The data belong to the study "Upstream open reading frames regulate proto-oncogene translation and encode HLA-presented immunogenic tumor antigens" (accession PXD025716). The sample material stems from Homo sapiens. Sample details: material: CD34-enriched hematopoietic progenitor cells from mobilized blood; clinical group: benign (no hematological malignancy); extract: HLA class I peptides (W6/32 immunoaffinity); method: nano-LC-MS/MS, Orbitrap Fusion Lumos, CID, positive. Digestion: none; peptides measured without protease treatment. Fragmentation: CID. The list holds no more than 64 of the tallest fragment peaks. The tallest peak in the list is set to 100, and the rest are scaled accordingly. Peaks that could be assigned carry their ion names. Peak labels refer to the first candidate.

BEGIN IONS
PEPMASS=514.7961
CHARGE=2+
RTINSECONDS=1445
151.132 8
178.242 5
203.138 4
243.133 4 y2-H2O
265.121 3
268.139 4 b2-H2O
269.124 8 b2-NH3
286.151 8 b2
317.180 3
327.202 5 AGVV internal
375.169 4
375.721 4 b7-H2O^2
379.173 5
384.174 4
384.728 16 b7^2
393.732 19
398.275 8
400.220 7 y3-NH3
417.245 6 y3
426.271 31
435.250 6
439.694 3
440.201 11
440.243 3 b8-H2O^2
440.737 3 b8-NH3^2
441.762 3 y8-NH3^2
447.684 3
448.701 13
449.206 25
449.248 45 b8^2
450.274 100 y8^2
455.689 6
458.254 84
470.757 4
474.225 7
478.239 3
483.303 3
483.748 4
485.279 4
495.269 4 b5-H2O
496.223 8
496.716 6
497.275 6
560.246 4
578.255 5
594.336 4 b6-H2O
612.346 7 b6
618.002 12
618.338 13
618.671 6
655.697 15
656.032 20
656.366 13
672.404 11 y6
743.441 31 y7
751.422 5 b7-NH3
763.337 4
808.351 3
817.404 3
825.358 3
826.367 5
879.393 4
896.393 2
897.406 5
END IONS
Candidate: ERAGVVREL
Assignment confidence: very high
Other possibilities: nothing close
Molecular formula: C43H77N15O14
Error: +0.2 ppm
Matched intensity: 41%